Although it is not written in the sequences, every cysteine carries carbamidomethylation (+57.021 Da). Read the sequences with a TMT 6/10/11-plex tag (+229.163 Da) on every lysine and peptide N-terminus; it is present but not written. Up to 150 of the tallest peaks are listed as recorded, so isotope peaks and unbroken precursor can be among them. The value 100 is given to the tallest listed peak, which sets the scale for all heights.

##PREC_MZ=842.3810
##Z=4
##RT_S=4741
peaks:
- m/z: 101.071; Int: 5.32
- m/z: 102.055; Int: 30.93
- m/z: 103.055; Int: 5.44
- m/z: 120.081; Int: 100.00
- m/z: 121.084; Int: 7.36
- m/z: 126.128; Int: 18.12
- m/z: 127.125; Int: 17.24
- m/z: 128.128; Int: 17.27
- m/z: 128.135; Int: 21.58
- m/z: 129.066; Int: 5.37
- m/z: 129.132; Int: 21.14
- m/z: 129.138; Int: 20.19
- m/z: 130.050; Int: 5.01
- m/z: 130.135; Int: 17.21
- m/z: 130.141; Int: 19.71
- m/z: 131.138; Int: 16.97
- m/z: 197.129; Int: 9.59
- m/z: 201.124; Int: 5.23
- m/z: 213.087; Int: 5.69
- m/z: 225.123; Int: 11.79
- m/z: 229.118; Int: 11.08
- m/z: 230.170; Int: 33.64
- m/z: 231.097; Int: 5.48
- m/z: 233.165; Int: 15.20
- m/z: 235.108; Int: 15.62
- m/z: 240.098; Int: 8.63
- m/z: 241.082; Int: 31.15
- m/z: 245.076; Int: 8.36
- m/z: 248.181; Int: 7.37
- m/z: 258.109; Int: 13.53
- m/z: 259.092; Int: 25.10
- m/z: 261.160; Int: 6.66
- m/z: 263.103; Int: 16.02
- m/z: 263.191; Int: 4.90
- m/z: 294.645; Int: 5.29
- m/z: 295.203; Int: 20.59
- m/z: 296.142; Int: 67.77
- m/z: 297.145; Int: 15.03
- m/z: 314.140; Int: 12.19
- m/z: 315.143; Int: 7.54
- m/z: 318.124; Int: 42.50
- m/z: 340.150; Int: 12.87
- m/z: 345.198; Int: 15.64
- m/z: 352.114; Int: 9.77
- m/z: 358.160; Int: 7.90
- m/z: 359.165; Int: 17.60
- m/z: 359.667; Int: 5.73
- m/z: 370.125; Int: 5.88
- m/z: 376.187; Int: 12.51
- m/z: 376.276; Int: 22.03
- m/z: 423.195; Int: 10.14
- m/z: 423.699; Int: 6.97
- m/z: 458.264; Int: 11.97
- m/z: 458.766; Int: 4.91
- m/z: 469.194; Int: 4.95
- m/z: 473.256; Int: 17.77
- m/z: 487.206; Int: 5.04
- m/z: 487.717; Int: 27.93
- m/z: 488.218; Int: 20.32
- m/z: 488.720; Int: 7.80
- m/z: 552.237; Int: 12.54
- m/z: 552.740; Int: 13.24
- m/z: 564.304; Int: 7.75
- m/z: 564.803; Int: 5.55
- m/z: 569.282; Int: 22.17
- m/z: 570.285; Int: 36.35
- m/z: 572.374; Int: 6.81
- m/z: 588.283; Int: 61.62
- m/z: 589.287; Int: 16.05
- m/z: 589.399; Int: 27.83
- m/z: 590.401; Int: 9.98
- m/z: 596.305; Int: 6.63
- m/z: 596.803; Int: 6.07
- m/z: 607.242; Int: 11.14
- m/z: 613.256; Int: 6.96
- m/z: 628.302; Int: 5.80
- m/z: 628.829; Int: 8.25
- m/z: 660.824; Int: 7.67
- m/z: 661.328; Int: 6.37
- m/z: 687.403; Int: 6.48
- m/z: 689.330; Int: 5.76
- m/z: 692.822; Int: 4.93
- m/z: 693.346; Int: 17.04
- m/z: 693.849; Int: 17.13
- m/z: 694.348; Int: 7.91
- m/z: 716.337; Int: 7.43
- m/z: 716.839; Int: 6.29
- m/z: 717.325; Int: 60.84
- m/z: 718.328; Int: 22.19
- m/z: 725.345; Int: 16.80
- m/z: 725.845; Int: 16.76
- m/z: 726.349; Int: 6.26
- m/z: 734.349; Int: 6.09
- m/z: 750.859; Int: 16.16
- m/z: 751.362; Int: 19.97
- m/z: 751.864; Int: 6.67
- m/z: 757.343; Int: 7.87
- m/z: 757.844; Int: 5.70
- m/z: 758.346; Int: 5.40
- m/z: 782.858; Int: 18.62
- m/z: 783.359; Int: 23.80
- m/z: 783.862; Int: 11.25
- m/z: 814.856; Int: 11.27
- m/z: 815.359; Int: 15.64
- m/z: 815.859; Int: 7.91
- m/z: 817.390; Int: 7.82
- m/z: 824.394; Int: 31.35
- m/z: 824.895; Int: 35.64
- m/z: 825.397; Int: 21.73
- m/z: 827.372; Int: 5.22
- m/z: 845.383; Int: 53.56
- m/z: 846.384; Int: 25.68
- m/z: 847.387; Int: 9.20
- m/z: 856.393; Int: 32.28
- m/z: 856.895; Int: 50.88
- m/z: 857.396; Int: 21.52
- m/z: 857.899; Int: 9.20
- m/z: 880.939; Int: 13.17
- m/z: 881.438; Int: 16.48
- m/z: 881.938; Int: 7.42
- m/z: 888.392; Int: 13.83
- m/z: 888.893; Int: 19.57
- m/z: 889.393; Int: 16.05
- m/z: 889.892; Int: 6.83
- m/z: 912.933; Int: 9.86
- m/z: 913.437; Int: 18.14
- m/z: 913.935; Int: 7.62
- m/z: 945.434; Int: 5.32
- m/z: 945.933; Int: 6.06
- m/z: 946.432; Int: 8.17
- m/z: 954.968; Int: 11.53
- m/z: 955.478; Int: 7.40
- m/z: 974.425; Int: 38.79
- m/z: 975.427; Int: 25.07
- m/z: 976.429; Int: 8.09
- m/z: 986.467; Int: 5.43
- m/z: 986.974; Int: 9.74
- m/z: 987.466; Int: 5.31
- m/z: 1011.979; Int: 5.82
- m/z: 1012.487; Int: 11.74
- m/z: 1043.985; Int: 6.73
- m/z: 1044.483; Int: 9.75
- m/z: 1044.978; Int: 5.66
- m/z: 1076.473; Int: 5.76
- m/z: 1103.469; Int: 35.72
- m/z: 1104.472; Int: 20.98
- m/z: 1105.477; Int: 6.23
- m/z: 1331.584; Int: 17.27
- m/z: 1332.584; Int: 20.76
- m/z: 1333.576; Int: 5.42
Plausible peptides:
1. DQDEQEELDFLFDEEM[Oxidation]EQM[Oxidation]DGRK - confident
PTMs: oxidation on M16 and oxidation on M19
Molecular formula: C135[13C]8H218N32[15N]2O55S2
Calculated mass: 3365.4957 Da
Intensity explained: 57%
Cleavages seen: 15 of 22
From protein: La-related protein 1 (Larp1, Q6ZQ58)
Location: 575-597
Organism: Mus musculus
Annotated peaks: 101.071 Q immonium | 102.055 E immonium | 120.081 F immonium | 121.084 F immonium 13C | 126.128 reporter ion | 127.125 reporter ion | 128.128 reporter ion | 128.135 reporter ion | 129.132 reporter ion | 129.138 reporter ion | 130.135 reporter ion | 130.141 reporter ion | 131.138 reporter ion | 230.170 whole tag | 295.203 y3^2 | 340.150 internal ELD-H2O | 345.198 b1 | 358.160 internal ELD | 376.187 internal LDF | 376.276 y1 | 473.256 b2 | 487.206 internal EELD | 572.374 y3-NH3 | 588.283 b3 | 589.287 b3 13C | 589.399 y3 | 590.401 y3 13C | 596.305 y8-CH4SO^2 | 596.803 y8-CH4SO^2 13C | 628.302 y8^2 | 660.824 y9-CH4SO^2 | 661.328 y9-CH4SO^2 13C | 687.403 y4-NH3 | 689.330 a4 | 692.822 y9^2 | 717.325 b4 | 718.328 b4 13C | 725.345 y10-CH4SO^2 | 725.845 y10-CH4SO^2 13C | 726.349 y10-CH4SO^2 13C2 | 757.343 y10^2 | 757.844 y10^2 13C | 758.346 y10^2 13C2 | 782.858 y11-CH4SO^2 | 783.359 y11-CH4SO^2 13C | 783.862 y11-CH4SO^2 13C2 | 814.856 y11^2 | 815.359 y11^2 13C | 815.859 y11^2 13C2 | 817.390 a5 | 827.372 b5-H2O | 845.383 b5 | 846.384 b5 13C | 847.387 b5 13C2 | 856.393 y12-CH4SO^2 | 856.895 y12-CH4SO^2 13C | 857.396 y12-CH4SO^2 13C2 | 857.899 y12-CH4SO^2 13C3 | 888.392 y12^2 | 888.893 y12^2 13C | 889.393 y12^2 13C2 | 889.892 y12^2 13C3 | 946.432 a6 | 974.425 b6 | 975.427 b6 13C | 976.429 b6 13C2 | 1103.469 b7 | 1104.472 b7 13C | 1105.477 b7 13C2 | 1331.584 b9 | 1332.584 b9 13C | 1333.576 b9 13C2

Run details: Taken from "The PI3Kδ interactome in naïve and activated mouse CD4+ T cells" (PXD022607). Derived from Mus musculus. Sample conditions: material: CD4+ T cell blasts; extract: streptavidin affinity purification; mixed: p110δ-AviTag vs control pull-down, unstimulated vs TCR-stimulated. The enzyme used for digestion was trypsin. How were the spectra acquired? On Q Exactive Plus, using HCD.